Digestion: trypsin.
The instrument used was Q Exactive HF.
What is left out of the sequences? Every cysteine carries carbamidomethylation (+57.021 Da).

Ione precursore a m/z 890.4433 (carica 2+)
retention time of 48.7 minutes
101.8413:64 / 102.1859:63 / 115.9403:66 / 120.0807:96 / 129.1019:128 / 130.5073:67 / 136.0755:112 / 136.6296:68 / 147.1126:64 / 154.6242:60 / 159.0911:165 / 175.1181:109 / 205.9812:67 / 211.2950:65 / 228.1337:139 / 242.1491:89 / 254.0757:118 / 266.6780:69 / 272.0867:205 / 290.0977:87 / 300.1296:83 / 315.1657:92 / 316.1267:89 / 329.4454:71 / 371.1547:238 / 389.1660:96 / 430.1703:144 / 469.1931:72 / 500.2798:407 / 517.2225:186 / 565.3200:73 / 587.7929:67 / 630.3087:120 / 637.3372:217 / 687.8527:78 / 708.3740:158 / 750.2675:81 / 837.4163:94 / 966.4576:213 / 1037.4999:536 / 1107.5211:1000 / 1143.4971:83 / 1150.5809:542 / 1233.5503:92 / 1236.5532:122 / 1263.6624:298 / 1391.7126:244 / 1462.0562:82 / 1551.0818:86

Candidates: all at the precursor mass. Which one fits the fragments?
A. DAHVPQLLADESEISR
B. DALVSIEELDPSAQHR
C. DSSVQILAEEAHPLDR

C
Ion types: b and y; matched: 1 for A, 1 for B and 14 for C.

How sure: 99%
Assignments: y(1) 175.1181, int(VQ) 228.1337, int(QI) 242.1491, b(3)-H2O 272.0867, b(3) 290.0977, int(SVQ) 315.1657, b(4)-H2O 371.1547, b(4) 389.1660, y(4) 500.2798, b(5) 517.2225, b(6) 630.3087, y(5) 637.3372, y(12)-NH3 2+ 687.8527, y(6) 708.3740, y(7) 837.4163, y(8) 966.4576, y(9) 1037.4999, y(10) 1150.5809, y(11) 1263.6624, y(12) 1391.7126